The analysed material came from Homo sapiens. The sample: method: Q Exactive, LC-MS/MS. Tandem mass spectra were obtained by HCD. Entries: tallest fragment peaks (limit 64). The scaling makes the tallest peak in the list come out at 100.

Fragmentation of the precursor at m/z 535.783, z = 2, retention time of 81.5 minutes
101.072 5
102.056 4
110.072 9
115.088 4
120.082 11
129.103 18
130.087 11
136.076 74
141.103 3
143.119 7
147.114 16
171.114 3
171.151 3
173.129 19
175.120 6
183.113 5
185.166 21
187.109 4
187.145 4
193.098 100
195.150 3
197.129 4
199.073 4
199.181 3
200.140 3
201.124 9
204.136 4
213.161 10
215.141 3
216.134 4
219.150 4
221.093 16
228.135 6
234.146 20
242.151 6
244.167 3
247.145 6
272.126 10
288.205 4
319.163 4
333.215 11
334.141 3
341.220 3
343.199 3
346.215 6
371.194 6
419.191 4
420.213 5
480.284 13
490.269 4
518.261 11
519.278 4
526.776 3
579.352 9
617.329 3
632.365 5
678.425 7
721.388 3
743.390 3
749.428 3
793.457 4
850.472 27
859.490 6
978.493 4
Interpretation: GYGDVVFVSK - 99%
Intensity explained: 63%
Cleavages seen: 8 of 9
Protein's organism: Homo sapiens
Order not shown by the fragments: G1-Y2
Identified fragments: imm. F at 120.082 | y1-H2O at 129.103 | y1-NH3 at 130.087 | imm. Y at 136.076 | y1 at 147.114 | VS internal at 187.109 | a2 at 193.098 | y2-H2O at 216.134 | VF-CO internal at 219.150 | b2 at 221.093 | y2 at 234.146 | VF internal at 247.145 | GDV internal at 272.126 | y3 at 333.215 | VVF internal at 346.215 | GDVV internal at 371.194 | y4 at 480.284 | parent-H2O^2 at 526.776 | y5 at 579.352 | y6 at 678.425 | y7 at 793.457 | y8 at 850.472